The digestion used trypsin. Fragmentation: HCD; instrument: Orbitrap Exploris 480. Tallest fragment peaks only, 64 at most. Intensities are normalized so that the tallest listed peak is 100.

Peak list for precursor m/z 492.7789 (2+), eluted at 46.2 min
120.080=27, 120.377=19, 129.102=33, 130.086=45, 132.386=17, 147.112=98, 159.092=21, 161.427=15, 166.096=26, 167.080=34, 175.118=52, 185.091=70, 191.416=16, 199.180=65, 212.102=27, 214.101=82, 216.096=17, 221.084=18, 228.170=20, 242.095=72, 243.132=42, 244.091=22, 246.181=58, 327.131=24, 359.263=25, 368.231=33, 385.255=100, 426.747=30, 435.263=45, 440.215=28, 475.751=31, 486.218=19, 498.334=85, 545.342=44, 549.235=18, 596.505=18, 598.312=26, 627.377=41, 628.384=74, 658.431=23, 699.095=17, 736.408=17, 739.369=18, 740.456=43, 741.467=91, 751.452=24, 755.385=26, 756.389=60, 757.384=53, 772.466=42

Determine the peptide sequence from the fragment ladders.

The precursor is at m/z 492.7789, its charge is 2+, and its neutral mass is 983.543 Da.

y series, read from the C-terminus, beginning at water plus a proton (19.018):
y1 147.112: +128.094 = K
y2 246.181: +99.069 = V
y3 359.263: +113.082 = L/I
y4 545.342: +186.079 = W
y5 658.431: +113.089 = L/I
y6 772.466: +114.035 = N
The gap from the last y ion to the whole peptide (MH+) is 212.08, which corresponds to a gap consistent with D + P

b-ion ladder, read starting at the N-terminus, from a single proton (1.007):
b ion 327.131: +326.124 = a gap consistent with Y + Y
b ion 440.215: +113.084 = L/I
b ion 739.369: +299.154 = a gap consistent with L/I + W
Mass difference, last b ion to MH+ minus H2O: 227.17 = a gap consistent with K + V

Partial sequence: (212.08 Da)NLWLVK. L stands for leucine or isoleucine, which have the same mass.

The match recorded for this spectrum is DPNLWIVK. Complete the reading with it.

DP weighs 212.080, for the gap of 212.08.
Peptide mass: 983.544 Da (calculated).

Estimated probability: 99%
Labelled peaks: 147.112 y1; 185.091 a2; 246.181 y2; 435.263 y7++; 130.086 y1-NH3; 545.342 y4; 772.466 y6; 129.102 y1-H2O; 426.747 y7-NH3++; 440.215 b4; 359.263 y3; 327.131 b3; 658.431 y5; 159.092 imm(W); 228.170 y2-H2O; 739.369 b6